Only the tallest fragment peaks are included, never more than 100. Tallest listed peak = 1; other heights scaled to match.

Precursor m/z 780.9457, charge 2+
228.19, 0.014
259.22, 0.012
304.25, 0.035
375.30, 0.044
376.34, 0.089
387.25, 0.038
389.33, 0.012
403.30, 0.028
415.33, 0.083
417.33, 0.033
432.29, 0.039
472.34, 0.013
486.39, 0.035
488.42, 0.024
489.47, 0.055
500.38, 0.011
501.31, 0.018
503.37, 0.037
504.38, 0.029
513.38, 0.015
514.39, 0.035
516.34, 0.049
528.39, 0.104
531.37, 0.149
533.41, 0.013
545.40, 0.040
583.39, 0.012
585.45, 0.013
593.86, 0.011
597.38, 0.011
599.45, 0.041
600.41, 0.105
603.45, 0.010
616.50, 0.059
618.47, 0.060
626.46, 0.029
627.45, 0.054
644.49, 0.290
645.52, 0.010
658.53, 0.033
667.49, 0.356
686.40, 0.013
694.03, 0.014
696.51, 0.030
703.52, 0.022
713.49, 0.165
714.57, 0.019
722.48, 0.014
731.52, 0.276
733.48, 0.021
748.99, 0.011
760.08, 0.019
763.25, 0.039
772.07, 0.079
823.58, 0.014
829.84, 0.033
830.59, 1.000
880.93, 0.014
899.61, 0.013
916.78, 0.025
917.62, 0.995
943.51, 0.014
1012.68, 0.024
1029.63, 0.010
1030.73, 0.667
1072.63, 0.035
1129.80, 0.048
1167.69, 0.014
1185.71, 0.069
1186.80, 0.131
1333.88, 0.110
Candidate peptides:
#1 VQFGVLSPDELK[TMT6plex] (confidence 0.99)
Chemical formula: C69[13C]4H118N15[15N]O21
Bonds covered: 10 of 11
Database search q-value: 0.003
Source protein: DNA-directed RNA polymerase II subunit RPB1 (POLR2A, P24928)
Position in protein: 21-32
Measured neutral mass: 1559.877 Da
Order not shown by the fragments: V1-Q2
What each peak is: 375.30 = b3, 376.34 = y1, 415.33 = b4-NH3, 432.29 = b4, 489.47 = y2, 503.37 = a5, 514.39 = b5-NH3, 531.37 = b5, 600.41 = y3-H2O, 616.50 = a6, 618.47 = y3, 626.46 = b6-H2O, 627.45 = b6-NH3, 644.49 = b6, 645.52 = b6 isotope, 658.53 = y10-H2O 2+, 667.49 = y10 2+, 703.52 = a7, 713.49 = b7-H2O, 731.52 = b7, 733.48 = y4, 772.07 = prec-H2O 2+, 830.59 = y5, 917.62 = y6, 1012.68 = y7-H2O, 1030.73 = y7, 1072.63 = b10, 1129.80 = y8, 1185.71 = b11, 1186.80 = y9, 1333.88 = y10

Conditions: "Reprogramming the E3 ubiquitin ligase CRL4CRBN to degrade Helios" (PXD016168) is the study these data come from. Origin (species): Homo sapiens. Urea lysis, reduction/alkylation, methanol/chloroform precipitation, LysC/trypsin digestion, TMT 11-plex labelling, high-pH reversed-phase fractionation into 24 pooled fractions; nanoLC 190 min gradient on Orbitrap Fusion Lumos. Conditions of this sample: run type: fraction series; strain: Jurkat; material: cells; health: T-cell acute lymphoblastic leukemia cell line; time: 4 hours; tmt channels: vehicle (DMSO) x3, ALV1 1 µM, ALV2 1 µM; fraction: 16. The proteins had been digested by trypsin. Fragmentation: CID; instrument: Orbitrap Fusion Lumos. Fragment tolerance: 0.5 m/z.